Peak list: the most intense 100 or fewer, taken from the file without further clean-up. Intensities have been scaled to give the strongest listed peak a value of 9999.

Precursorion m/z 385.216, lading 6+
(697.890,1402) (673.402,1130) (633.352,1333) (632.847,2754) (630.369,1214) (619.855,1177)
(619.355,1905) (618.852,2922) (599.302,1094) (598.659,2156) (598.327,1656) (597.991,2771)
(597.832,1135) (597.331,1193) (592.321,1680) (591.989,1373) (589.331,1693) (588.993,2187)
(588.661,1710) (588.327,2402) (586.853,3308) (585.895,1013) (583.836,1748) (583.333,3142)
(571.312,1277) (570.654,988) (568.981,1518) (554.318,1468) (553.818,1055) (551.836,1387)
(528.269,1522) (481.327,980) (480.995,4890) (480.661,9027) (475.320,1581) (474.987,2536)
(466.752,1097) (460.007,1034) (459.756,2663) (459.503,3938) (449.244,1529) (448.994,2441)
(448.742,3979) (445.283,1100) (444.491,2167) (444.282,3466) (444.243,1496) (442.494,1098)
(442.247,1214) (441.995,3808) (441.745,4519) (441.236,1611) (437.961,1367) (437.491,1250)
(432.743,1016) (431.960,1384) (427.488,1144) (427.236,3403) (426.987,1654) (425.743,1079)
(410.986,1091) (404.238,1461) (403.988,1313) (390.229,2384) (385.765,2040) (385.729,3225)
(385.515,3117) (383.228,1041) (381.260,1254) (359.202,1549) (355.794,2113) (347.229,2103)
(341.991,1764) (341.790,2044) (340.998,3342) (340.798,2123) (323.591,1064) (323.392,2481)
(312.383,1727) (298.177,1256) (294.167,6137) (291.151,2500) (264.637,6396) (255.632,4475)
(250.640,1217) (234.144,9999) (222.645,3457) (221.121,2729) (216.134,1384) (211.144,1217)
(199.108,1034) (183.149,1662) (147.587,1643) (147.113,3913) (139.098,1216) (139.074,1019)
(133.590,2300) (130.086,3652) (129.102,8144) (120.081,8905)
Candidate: RHFSAPSHIRRVLM(+15.99)SAPLSK
ID confidence: 99%
Lower-ranked matches: none
Chemical formula: C101H168N34O26S; Matched intensity: 37%; Cleavages seen: 11 of 19; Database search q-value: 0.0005; Protein: 60S ribosomal protein L26 (LOC113505833, A0A7E5WUF4); Residues: 17-36; Taxon: Trichoplusia ni
Assignments: 147.113 -> y1+, 234.144 -> y2+, 347.229 -> y3+, 444.282 -> y4+, 222.645 -> y4++, 359.202 -> y19^6, 294.167 -> b2+, 147.587 -> b2++, 441.236 -> b3+, 221.121 -> b3++, 528.269 -> b4+, 264.637 -> b4++, 599.302 -> b5+, 568.981 -> b14+++, 597.991 -> b15+++, 129.102 -> y1-H2O+, 130.086 -> y1-NH3+, 216.134 -> y2-H2O+, 139.074 -> b2-NH3++, 255.632 -> b4-H2O++, 291.151 -> b5-H2O++, 571.312 -> a5+, 298.177 -> int PLS, 120.081 -> F immonium, 445.283 -> y4+ isotope, 598.327 -> b15+++ isotope, 598.659 -> b15+++ 2nd isotope

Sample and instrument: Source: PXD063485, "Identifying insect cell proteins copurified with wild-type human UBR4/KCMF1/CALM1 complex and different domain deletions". The material is from Trichoplusia ni. Sample details: strain: High Five cells; material: purified recombinant human UBR4/KCMF1/CALM1 complex with copurified insect proteins; extract: HisTrap affinity and size-exclusion purification. The proteins underwent trypsin digestion. Precursors were fragmented using HCD; instrument: Orbitrap Exploris 480.